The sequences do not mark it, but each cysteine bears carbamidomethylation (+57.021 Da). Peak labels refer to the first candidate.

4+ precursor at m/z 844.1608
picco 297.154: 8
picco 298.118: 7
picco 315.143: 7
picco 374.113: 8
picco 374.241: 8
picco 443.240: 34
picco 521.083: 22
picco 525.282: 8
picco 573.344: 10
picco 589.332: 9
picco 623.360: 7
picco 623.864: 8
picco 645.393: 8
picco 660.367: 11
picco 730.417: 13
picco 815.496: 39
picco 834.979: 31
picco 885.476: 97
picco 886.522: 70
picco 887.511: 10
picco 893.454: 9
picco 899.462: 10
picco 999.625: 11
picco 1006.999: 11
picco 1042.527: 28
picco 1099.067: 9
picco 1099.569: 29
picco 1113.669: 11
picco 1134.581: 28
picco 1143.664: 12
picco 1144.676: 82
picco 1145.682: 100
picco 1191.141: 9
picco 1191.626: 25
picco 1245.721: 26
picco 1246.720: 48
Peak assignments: y4 at 374.241, y7 at 589.332, y8 at 660.367, y10 at 885.476, y10(2+) at 443.240, y21(2+) at 1006.999, y22(2+) at 1042.527, y23(2+) at 1099.067, y24(2+) at 1134.581, y25(2+) at 1191.141, b4-H2O at 374.113, internal PQA at 297.154
Interpretation: GCSSSAEWQLALAAQNHPAHAAMVPQASGAGIGK
How sure: probable
Formula: C143H225N45O46S2
Monoisotopic mass: 3372.6092 Da
Share of listed intensity explained: 30%
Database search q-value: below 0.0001
Protein: Acyl esterase protein (CCNA_00989, A0A0H3C6W3)
Protein's organism: Caulobacter vibrioides
Measured neutral mass: 3372.614 Da

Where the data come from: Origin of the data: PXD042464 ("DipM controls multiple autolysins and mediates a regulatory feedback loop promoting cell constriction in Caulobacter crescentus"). The sample is from Caulobacter vibrioides. Sample conditions: strain: NA1000 derivative; material: cells; extract: anti-FLAG co-immunoprecipitation after formaldehyde crosslinking. enzyme=trypsin. Tandem mass spectra were obtained on Q Exactive Plus by means of HCD fragmentation.